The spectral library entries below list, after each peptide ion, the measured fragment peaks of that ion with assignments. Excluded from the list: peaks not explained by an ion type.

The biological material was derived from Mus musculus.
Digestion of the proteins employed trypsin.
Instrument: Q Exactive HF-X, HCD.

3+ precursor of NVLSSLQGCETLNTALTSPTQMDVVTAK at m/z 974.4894
201.124 Th / 95 [y2-NH3]
214.119 Th / 556 [b2]
215.140 Th / 76 [int(TL)]
216.098 Th / 100 [int(NT)]
319.198 Th / 216 [y3]
327.166 Th / 49 [int(PTQ)]
327.203 Th / 392 [b3]
396.228 Th / 66 [b4-H2O]
414.241 Th / 114 [b4]
418.267 Th / 132 [y4]
483.257 Th / 169 [b5-H2O]
501.269 Th / 97 [b5]
545.286 Th / 184 [y10²⁺]
596.344 Th / 154 [b6-H2O]
614.355 Th / 118 [b6]
632.368 Th / 101 [y6]
742.417 Th / 100 [b7]
763.404 Th / 133 [y7]
874.426 Th / 68 [y8-NH3]
891.463 Th / 167 [y8]
1089.561 Th / 999 [y10]
1176.597 Th / 651 [y11]
1227.621 Th / 123 [b12-H2O]
1277.639 Th / 625 [y12]
1390.719 Th / 288 [y13]
1442.700 Th / 75 [b14-H2O]
1461.758 Th / 122 [y14]
1659.831 Th / 39 [y16-NH3]
Estimated confidence: 99%

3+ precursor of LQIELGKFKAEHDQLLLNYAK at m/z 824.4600
186.124 Th / 53 [int(GK)]
214.155 Th / 100 [a2]
218.150 Th / 126 [y2]
225.123 Th / 226 [b2-NH3]
242.150 Th / 999 [b2]
355.234 Th / 142 [b3]
381.214 Th / 122 [y3]
456.272 Th / 85 [b8-H2O²⁺]
478.229 Th / 90 [y4-NH3]
484.276 Th / 134 [b4]
495.257 Th / 159 [y4]
591.316 Th / 27 [y5-NH3]
597.364 Th / 31 [b5]
607.829 Th / 90 [y10²⁺]
608.338 Th / 195 [y5]
744.081 Th / 130 [y19³⁺]
938.010 Th / 296 [y16²⁺]
1059.073 Th / 284 [y18²⁺]
1107.098 Th / 81 [y19-NH3²⁺]
1115.617 Th / 441 [y19²⁺]
1214.659 Th / 86 [y10]
1343.689 Th / 64 [y11]
1396.732 Th / 32 [y12-H2O]
1414.729 Th / 88 [y12]
1509.815 Th / 37 [b13]
1510.807 Th / 39 [b13+i]
1542.831 Th / 32 [y13]
Estimated confidence: 99%